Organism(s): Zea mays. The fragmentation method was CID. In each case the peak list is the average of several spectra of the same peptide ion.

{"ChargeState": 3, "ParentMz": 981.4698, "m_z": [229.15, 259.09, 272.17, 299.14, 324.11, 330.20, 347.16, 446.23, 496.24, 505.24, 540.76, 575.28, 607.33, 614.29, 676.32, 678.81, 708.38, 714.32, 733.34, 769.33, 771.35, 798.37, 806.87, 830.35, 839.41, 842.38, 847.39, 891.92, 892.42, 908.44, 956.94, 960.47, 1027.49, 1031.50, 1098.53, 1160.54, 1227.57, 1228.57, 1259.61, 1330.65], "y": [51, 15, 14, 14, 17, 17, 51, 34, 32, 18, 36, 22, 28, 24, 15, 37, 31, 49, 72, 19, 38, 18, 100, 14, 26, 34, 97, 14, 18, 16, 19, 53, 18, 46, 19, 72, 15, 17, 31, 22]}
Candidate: RFGFVTMSTAEEANAAVEALNGTEVGDR, probability 99%
Modifications: none
Monoisotopic mass: 2941.3876 Da
Backbone bonds with an ion: 20 of 27
Residues the ladder does not order: R1-V5, S8-T9, G26-R28
Labelled peaks: 806.87: b15++, 847.39: y8, 733.34: y7, 1160.54: y11, 960.47: y9, 347.16: y3, 714.32: b13++, 1031.50: y10, 771.35: b14++, 678.81: b12++, 540.76: b10-H2O++, 446.23: y4, 842.38: b16++, 708.38: b6, 1259.61: y12, 607.33: b5, 839.41: b7, 614.29: b11++, 575.28: y5, 1330.65: y13, 1098.53: b10, 892.42: b17++ 13C, 505.24: b9-H2O++, 1027.49: b9, 1228.57: b11 13C, 908.44: b8-H2O, 259.09: internal-EE, 1227.57: b11, 676.32: y6, 891.92: b17++, 830.35: y8-NH3